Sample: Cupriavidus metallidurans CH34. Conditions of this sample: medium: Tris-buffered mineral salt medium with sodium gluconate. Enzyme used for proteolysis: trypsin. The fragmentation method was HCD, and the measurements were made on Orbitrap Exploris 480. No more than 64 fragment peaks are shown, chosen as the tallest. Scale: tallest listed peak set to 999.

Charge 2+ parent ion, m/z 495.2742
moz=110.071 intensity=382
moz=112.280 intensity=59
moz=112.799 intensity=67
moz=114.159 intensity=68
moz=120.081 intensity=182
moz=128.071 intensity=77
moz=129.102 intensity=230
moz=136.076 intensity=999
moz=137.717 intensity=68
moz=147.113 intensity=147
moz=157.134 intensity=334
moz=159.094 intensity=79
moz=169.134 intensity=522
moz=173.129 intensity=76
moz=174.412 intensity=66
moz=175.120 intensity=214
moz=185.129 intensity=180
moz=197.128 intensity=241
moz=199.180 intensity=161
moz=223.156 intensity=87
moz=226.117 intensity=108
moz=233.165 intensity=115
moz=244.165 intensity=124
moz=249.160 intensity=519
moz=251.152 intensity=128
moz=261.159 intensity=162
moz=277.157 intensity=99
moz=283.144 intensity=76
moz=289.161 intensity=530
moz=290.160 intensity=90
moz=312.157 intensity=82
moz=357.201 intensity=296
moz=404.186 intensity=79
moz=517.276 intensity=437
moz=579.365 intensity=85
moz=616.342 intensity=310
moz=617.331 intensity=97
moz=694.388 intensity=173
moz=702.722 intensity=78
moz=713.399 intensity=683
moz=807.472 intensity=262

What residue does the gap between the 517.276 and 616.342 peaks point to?
The spacing comes out at 99.066. That corresponds to valine (V), residue mass 99.068.

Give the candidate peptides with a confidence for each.
YLPVLDNR
Certainty: 99%

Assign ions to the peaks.
Imm-Y (136.076); y6 (713.399); y2 (289.161); internal-PV-CO (169.134); a2 (249.160); y4 (517.276); y5 (616.342); y6(2+) (357.201); internal-PV (197.128); y1 (175.120); b2 (277.157); y3 (404.186)

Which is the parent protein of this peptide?
CBS domain-containing protein (Rmet_1135, Q1LPA5), residues 102 to 109.